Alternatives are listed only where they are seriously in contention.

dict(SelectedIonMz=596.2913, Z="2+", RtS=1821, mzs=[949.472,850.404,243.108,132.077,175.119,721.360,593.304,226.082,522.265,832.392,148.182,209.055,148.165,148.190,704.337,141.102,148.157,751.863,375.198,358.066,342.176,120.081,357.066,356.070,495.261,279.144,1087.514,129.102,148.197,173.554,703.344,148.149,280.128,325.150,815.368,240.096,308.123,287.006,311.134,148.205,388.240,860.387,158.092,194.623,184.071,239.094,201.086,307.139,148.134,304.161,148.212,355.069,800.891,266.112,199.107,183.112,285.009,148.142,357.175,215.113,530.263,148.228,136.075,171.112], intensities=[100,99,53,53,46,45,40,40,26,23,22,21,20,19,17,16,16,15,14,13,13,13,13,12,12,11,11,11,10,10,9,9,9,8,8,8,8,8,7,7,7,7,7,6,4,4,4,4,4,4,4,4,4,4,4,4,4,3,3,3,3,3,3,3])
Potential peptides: {"NQVEQAFAER": 0.99}
Mass error: +0.0 ppm | Intensity explained: 58% | Cleavages seen: 8 of 9
Matched peaks: 175.12 y1+ | 304.16 y2+ | 375.20 y3+ | 522.27 y4+ | 593.30 y5+ | 721.36 y6+ | 850.40 y7+ | 949.47 y8+ | 243.11 b2+ | 342.18 b3+ | 158.09 y1-NH3+ | 703.34 y6-H2O+ | 704.34 y6-NH3+ | 832.39 y7-H2O+ | 530.26 y9-H2O++ | 226.08 b2-NH3+ | 325.15 b3-NH3+ | 215.11 a2+ | 201.09 internal-AE | 357.18 internal-QVE | 120.08 immonium F

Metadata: Peptides were generated by digestion with trypsin. The mass spectrometer used for acquisition was Orbitrap Fusion.